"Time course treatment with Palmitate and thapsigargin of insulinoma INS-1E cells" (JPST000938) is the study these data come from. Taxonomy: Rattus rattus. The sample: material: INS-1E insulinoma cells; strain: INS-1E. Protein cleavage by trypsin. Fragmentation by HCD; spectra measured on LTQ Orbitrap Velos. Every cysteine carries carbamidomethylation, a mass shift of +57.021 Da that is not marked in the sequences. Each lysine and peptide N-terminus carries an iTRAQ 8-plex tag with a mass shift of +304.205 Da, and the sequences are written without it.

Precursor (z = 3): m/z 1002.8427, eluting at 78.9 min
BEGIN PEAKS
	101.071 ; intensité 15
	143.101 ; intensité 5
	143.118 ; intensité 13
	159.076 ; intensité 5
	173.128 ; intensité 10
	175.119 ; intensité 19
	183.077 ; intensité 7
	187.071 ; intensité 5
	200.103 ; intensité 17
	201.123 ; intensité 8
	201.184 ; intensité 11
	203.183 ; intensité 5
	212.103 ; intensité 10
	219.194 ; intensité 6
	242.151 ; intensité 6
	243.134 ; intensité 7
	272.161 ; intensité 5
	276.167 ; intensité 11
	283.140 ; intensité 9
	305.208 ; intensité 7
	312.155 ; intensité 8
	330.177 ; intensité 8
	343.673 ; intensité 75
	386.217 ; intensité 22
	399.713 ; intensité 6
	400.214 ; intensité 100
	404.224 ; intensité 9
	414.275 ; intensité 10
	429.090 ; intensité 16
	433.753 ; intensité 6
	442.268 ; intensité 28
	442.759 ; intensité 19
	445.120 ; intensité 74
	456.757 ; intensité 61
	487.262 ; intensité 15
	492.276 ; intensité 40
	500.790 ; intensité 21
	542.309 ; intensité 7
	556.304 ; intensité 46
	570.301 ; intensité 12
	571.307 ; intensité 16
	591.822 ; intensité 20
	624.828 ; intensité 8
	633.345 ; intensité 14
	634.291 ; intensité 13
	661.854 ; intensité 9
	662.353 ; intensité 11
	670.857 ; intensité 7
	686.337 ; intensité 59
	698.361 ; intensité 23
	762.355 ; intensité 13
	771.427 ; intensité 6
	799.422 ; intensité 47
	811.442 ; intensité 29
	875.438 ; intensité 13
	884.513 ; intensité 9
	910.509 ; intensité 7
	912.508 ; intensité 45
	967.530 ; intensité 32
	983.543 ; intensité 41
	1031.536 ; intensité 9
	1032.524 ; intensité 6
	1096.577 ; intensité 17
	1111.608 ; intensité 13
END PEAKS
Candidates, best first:
#1 HEDLLAQATGIESLEGVLQM(ox)M(ox)QTR (confidence 99%)
Mods: oxidation on M20 and oxidation on M21
Molecular formula: C119[13C]7H212N35[15N]O44S2
Matched intensity: 71%
Backbone bonds with an ion: 12 of 23
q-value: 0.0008
Neutral mass: 3005.506 Da
Explained peaks: 175.119 -> y1 | 276.167 -> y2 | 404.224 -> y3 | 442.268 -> b1 | 571.307 -> b2 | 686.337 -> b3 | 343.673 -> b3(2+) | 799.422 -> b4 | 400.214 -> b4(2+) | 912.508 -> b5 | 456.757 -> b5(2+) | 983.543 -> b6 | 492.276 -> b6(2+) | 1111.608 -> b7 | 556.304 -> b7(2+) | 591.822 -> b8(2+) | 670.857 -> b10(2+) | 386.217 -> y3-H2O | 487.262 -> y4-CH4SO | 634.291 -> y5-CH4SO | 762.355 -> y6-CH4SO | 875.438 -> y7-CH4SO | 1031.536 -> y9-CH4SO | 633.345 -> b9-H2O(2+) | 661.854 -> b10-H2O(2+) | 414.275 -> a1 | 771.427 -> a4 | 884.513 -> a5 | 159.076 -> int. TG | 173.128 -> int. SL-CO | 187.071 -> int. EG | 200.103 -> int. AQ | 201.123 -> int. SL | 242.151 -> int. LQ | 243.134 -> int. IE | 272.161 -> int. TGI | 101.071 -> imm. Q | 305.208 -> whole tag | 662.353 -> b10-H2O(2+) isotope | 1032.524 -> y9-CH4SO isotope